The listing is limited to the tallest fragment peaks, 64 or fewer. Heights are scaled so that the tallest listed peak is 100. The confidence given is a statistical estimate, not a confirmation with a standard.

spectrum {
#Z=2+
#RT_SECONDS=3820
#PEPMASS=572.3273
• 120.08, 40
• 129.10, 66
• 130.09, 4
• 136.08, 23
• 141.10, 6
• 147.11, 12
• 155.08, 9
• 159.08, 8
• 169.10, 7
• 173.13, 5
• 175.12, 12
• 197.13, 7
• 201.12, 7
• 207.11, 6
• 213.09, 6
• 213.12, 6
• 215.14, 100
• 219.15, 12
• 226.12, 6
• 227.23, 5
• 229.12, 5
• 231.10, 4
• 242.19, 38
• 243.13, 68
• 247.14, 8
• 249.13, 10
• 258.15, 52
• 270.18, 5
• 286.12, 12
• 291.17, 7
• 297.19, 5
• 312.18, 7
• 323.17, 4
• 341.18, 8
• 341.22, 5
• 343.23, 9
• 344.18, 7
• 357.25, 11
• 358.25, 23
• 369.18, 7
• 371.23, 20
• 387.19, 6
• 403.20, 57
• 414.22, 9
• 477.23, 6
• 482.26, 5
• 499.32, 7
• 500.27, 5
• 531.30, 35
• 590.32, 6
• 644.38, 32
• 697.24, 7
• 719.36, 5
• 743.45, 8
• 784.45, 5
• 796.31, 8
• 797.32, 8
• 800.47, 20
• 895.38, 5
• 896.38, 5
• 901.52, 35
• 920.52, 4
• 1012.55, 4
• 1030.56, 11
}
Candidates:
1) IETGVLKPGMV | high
Modified residues: none; Calculated mass: 1142.6369 Da; Protein match: Elongation factor 1-alpha (eef1a1l3, Q7ZWA1); Location: 292-302; Protein's organism: Danio rerio
Ions assigned:
249.13,y2
403.20,y4
531.30,y5
644.38,y6
743.45,y7
800.47,y8
901.52,y9
1030.56,y10
243.13,b2
344.18,b3
500.27,b5
371.23,b7^2
1012.55,y10-H2O
482.26,b5-H2O
215.14,a2
155.08,internal-PG
159.08,internal-TG
213.09,internal-ET-H2O
231.10,internal-ET
242.19,internal-LK
258.15,internal-TGV
270.18,internal-GVL
286.12,internal-PGM
387.19,internal-ETGV
414.22,internal-KPGM

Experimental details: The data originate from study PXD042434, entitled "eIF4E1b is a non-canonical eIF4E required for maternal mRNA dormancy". Material from Danio rerio was analysed. The enzyme used for digestion was trypsin. Peptides were fragmented with HCD.